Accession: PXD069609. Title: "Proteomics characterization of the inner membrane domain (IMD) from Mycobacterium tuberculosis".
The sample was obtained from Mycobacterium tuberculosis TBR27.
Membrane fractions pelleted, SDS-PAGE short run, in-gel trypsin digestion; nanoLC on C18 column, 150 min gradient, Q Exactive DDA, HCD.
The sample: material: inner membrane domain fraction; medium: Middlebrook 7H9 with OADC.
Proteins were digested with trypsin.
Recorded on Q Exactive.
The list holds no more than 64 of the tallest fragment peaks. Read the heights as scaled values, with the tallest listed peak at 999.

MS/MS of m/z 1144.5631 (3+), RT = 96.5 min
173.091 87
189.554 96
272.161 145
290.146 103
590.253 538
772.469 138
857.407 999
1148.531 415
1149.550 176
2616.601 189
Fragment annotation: 290.146 -> y(2), 590.253 -> y(5), 857.407 -> y(8), 1148.531 -> y(10), 173.091 -> b(2), 272.161 -> b(3), 1149.550 -> y(10) isotope
Best match: TAVIASSVDELIAGLGEVADGDTVYQPAVGQDDR, 60%